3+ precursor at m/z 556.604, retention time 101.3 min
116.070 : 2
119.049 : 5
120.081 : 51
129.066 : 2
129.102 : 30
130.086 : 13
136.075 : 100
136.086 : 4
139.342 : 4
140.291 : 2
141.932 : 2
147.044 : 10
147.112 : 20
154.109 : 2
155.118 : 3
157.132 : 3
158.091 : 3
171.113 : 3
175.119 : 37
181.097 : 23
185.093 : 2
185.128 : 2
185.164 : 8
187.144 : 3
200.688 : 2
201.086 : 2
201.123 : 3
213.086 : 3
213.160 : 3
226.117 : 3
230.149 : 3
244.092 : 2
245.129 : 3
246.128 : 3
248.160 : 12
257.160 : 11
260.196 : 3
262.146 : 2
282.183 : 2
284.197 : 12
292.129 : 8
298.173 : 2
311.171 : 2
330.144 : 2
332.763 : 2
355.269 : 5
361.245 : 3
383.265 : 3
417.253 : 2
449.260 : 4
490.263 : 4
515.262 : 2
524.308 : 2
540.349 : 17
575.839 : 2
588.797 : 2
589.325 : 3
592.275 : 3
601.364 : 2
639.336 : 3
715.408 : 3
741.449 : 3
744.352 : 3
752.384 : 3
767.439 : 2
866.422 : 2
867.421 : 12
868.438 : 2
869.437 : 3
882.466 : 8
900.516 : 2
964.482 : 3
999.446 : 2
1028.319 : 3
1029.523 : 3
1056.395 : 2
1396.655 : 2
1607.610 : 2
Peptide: YQEAFFDKDYITK
Estimated confidence: 99%
Could also be: -
Modifications: none
Chemical formula: C79H110N16O24
Bonds covered: 10 of 12
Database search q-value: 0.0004
Protein: Dedicator of cytokinesis protein 3 (Dock3, Q8CIQ7)
Taxon: Mus musculus
Observed mass: 1666.790 Da
Stretches of unproven order: Y1-Q2, E3-A4
Peak annotations: 116.070 -> y2-NH3²⁺ | 120.081 -> immonium F | 129.102 -> y1-H2O | 130.086 -> y1-NH3 | 136.075 -> immonium Y | 147.112 -> y1 | 201.086 -> int EA | 230.149 -> y2-H2O | 248.160 -> y2 | 292.129 -> b2 | 311.171 -> y5-H2O²⁺ | 361.245 -> y3 | 515.262 -> y8²⁺ | 524.308 -> y4 | 588.797 -> y9²⁺ | 639.336 -> y5 | 744.352 -> y12-NH3²⁺ | 767.439 -> y6 | 882.466 -> y7 | 1029.523 -> y8

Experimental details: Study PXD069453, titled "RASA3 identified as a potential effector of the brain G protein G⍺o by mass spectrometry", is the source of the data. In terms of species, the sample is from Mus musculus. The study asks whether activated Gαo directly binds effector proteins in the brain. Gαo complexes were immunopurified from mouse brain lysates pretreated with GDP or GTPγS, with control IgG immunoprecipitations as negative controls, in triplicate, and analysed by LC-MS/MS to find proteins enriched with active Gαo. Whole brain lysate pretreated with GDP or GTPγS; anti-Gαo or control IgG crosslinked-bead IP; short SDS-PAGE gel plug, in-gel trypsin digestion; nanoACQUITY UPLC C18, Q Exactive Plus DDA HCD. Recorded for this sample: material: whole brain lysate immunoprecipitate; treatment: anti-Gαo IP, GDP; dose: 100 µM nucleotide; extract: gel plug in-gel tryptic digest. Peptides were generated by digestion with trypsin. The fragmentation method was HCD, and the measurements were made on Q Exactive Plus.